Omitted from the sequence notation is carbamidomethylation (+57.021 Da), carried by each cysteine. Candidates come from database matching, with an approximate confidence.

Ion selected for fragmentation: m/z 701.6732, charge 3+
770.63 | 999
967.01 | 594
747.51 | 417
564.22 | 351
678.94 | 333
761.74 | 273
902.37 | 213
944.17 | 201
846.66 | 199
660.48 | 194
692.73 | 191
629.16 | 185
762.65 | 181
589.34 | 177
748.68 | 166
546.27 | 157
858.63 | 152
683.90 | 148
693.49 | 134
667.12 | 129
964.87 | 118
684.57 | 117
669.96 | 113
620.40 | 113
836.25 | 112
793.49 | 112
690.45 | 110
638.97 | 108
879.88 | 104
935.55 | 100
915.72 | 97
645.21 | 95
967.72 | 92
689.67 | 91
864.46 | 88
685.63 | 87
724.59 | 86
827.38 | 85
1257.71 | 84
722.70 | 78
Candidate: SEESMPGGGLAAGLVSANSNVR
Conf.: strong, 90%
Mods: none
Matched intensity: 54%
Bonds covered: 10 of 21
Residues the ladder does not order: S1-E2, P6-L14, N18-S19, V21-R22
Ions assigned: 546.27 (b5-H2O); 564.22 (b5); 589.34 (y5); 620.40 (b14-H2O++); 660.48 (y6); 669.96 (b15-H2O++); 678.94 (b15++); 747.51 (y7); 748.68 (y7 isotope); 770.63 (y17++); 836.25 (y18++); 846.66 (y8); 858.63 (b19++); 879.88 (y19++); 915.72 (b20++); 944.17 (y20++); 1257.71 (b14)

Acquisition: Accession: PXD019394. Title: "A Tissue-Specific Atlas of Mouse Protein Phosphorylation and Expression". The sample was obtained from Mus musculus. The proteins had been digested by trypsin. Instrument used: LTQ Orbitrap. Fragmentation used: CID. Expect fragment mass errors of up to 0.5 m/z.